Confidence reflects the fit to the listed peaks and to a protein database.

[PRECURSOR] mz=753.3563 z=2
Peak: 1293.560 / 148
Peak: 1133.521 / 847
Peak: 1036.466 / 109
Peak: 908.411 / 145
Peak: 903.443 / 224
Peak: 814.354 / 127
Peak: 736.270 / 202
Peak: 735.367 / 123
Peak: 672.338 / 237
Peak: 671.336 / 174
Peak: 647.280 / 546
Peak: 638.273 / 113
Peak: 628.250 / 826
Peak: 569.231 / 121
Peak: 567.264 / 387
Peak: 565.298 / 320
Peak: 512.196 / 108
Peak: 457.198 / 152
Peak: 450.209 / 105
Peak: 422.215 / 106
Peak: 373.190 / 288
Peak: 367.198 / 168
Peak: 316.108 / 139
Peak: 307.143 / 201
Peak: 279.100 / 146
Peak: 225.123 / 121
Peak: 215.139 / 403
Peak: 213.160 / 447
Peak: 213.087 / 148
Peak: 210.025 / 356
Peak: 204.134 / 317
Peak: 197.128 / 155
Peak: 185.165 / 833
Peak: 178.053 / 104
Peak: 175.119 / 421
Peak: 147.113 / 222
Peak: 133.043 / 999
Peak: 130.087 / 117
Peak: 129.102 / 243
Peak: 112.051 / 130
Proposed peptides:
1) VIC(+57.02)PQDNNPTYGK (confidence 0.99)
Precursor error: +0.0 ppm; Intensity explained: 57%; Protein: Uncharacterized protein (PLOB_00035878, A0ABN8P814); Protein positions: 1771-1783
Matched peaks:
Peak: 1293.560 / 148 y11
Peak: 1133.521 / 847 y10
Peak: 1036.466 / 109 y9
Peak: 908.411 / 145 y8
Peak: 903.443 / 224 ?
Peak: 814.354 / 127 ?
Peak: 736.270 / 202 ?
Peak: 735.367 / 123 ?
Peak: 672.338 / 237 ?
Peak: 671.336 / 174 ?
Peak: 647.280 / 546 y11^2
Peak: 638.273 / 113 y11-H2O^2
Peak: 628.250 / 826 ?
Peak: 569.231 / 121 int(PQDNN)
Peak: 567.264 / 387 y10^2
Peak: 565.298 / 320 y5
Peak: 512.196 / 108 ?
Peak: 457.198 / 152 ?
Peak: 450.209 / 105 ?
Peak: 422.215 / 106 ?
Peak: 373.190 / 288 b3
Peak: 367.198 / 168 y3
Peak: 316.108 / 139 ?
Peak: 307.143 / 201 ?
Peak: 279.100 / 146 ?
Peak: 225.123 / 121 ?
Peak: 215.139 / 403 ?
Peak: 213.160 / 447 b2
Peak: 213.087 / 148 ?
Peak: 210.025 / 356 ?
Peak: 204.134 / 317 y2
Peak: 197.128 / 155 ?
Peak: 185.165 / 833 a2
Peak: 178.053 / 104 ?
Peak: 175.119 / 421 ?
Peak: 147.113 / 222 y1
Peak: 133.043 / 999 immonium C(cam)
Peak: 130.087 / 117 y1-NH3
Peak: 129.102 / 243 y1-H2O
Peak: 112.051 / 130 ?

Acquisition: The sample was taken from Porites lobata. Conditions of this sample: material: coral fragment; extract: host S9 post-mitochondrial protein fraction, tryptic digest. Enzymatic digestion was performed using trypsin. Fragment spectra were generated by HCD and measured on Q Exactive.